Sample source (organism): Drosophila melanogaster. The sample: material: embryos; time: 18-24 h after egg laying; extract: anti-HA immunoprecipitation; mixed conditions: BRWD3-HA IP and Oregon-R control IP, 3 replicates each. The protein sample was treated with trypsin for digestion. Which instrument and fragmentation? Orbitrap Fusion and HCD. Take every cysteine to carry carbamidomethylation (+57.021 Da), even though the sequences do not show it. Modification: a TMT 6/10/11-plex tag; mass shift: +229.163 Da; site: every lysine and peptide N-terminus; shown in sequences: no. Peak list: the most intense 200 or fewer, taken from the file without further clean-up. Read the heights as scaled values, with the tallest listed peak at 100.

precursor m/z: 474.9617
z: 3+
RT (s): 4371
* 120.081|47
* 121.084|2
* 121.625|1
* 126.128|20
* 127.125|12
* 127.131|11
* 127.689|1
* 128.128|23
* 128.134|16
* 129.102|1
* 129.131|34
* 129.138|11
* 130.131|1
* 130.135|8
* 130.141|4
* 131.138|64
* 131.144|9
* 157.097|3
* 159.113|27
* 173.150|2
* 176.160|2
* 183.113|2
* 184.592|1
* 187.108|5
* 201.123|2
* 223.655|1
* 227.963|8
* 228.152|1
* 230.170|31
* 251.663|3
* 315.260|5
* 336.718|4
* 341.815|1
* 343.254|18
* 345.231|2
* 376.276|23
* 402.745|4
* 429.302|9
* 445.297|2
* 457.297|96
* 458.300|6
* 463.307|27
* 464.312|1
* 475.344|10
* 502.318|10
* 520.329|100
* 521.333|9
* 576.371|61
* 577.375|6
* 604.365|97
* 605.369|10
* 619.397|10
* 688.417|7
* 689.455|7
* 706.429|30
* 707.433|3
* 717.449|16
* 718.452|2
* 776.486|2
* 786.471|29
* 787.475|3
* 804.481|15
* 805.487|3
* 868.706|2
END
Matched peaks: 376.276 (y(1) +K); 463.307 (y(2) +S); 520.329 (y(3) +G); 619.397 (y(4) +V); 706.429 (y(5) +S); 343.254 (b(1) +L); 457.297 (b(2) +N); 604.365 (b(3) +F); 717.449 (b(4) +I); 804.481 (b(5) +S); 445.297 (y(2)-H2O); 502.318 (y(3)-H2O); 251.663 (y(3)-H2O(2+)); 688.417 (y(5)-H2O); 786.471 (b(5)-H2O); 315.260 (a(1)); 429.302 (a(2)); 576.371 (a(3)); 689.455 (a(4)); 776.486 (a(5)); 129.102 (VG-CO internal); 157.097 (VG internal); 159.113 (SV-CO internal); 183.113 (IS-H2O internal); 187.108 (SV internal); 201.123 (IS internal); 120.081 (immonium F); 230.170 (intact tag); 126.128 (reporter ion); 127.125 (reporter ion); 127.131 (reporter ion); 128.128 (reporter ion); 128.134 (reporter ion); 129.131 (reporter ion); 129.138 (reporter ion); 130.131 (reporter ion); 130.135 (reporter ion); 130.141 (reporter ion); 131.138 (reporter ion); 131.144 (reporter ion); 121.084 (immonium F+i); 458.300 (b(2)+i); 464.312 (y(2)+i); 521.333 (y(3)+i); 577.375 (a(3)+i); 605.369 (b(3)+i); 707.433 (y(5)+i); 718.452 (b(4)+i); 787.475 (b(5)-H2O+i); 805.487 (b(5)+i)
ID: LNFISVGSK
Probability: 99%
Matched intensity: 96%; Cleavages seen: 8 of 8; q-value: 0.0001; Taxon: Drosophila melanogaster